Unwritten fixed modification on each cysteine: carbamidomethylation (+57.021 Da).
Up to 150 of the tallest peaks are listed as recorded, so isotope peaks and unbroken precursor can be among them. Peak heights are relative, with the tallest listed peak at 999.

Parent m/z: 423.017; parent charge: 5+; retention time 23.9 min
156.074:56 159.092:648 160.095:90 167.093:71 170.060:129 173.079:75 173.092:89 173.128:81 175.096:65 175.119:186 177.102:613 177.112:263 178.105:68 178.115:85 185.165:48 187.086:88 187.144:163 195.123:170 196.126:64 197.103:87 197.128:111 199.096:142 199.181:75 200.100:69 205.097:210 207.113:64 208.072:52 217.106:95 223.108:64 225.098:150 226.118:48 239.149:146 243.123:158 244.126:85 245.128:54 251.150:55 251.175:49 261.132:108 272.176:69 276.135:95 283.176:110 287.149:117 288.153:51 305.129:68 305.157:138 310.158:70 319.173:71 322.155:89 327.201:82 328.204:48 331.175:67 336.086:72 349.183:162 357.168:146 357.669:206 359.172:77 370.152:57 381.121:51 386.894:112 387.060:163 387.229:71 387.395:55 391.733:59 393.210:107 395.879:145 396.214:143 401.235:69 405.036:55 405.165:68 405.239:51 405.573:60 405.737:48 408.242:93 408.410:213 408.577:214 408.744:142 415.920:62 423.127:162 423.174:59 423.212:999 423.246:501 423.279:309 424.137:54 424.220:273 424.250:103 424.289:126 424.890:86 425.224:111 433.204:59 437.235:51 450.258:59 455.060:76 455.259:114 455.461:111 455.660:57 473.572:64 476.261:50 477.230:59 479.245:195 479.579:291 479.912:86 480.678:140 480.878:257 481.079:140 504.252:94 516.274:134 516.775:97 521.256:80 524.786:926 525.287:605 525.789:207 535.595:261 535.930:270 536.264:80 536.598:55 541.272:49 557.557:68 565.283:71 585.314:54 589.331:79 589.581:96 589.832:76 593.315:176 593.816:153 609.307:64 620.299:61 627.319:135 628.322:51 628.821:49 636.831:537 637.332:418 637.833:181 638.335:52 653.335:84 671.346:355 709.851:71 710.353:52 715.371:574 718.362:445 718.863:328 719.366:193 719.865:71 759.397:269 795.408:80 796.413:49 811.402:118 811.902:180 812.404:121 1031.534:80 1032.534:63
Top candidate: GFATLWYSHPRKYGQGSR
Est. probability: 99%
Next best: none found
Formula: C97H139N29O25 | Monoisotopic mass: 2110.0497 Da | Cleavages seen: 12 of 17 | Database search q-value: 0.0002 | Measured neutral mass: 2110.049 Da | Order not shown by the fragments: G1-F2, T4-L5, K12-Y13, G14-Q15, G16-S17
Peak identities:
ion	m/z
y_1	175.12
y_3	319.17
y_5	504.25
y_7	795.41
y_8++	476.26
y_9++	524.79
y_10++	593.32
y_10+++	395.88
y_11++	636.83
y_11+++	424.89
y_12++	718.36
y_12+++	479.25
y_13++	811.40
y_13+++	541.27
b_2	205.10
b_3	276.14
y_9-NH3	1031.53
y_9-NH3++	516.27
y_12-NH3++	709.85
b_2-H2O	187.09
b_4-H2O	359.17
a_2	177.10
W immonium	159.09
W immonium isotope	160.10
a_2 isotope	178.11
y_10+++ isotope	396.21
y_11+++ isotope	425.22
y_12+++ isotope	479.58
y_12+++ 2nd isotope	479.91
y_9-NH3++ isotope	516.78
y_9++ isotope	525.29
y_9++ 2nd isotope	525.79
y_10++ isotope	593.82
y_11++ isotope	637.33
y_11++ 2nd isotope	637.83
y_11++ 3rd isotope	638.34
y_12-NH3++ isotope	710.35
y_12++ isotope	718.86
y_12++ 2nd isotope	719.37
y_12++ 3rd isotope	719.87
y_7 isotope	796.41
y_13++ isotope	811.90
y_13++ 2nd isotope	812.40
y_9-NH3 isotope	1032.53

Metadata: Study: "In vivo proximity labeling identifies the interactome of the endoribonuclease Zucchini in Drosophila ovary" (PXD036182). In terms of species, the sample is from Drosophila melanogaster. Conditions of this sample: material: ovary; genotype: transgenic Zucchini-TurboID; treatment: bait: Zucchini-TurboID; extract: streptavidin-enriched biotinylated peptides. Cleaved with trypsin. The fragmentation method was HCD, and the measurements were made on Orbitrap Eclipse.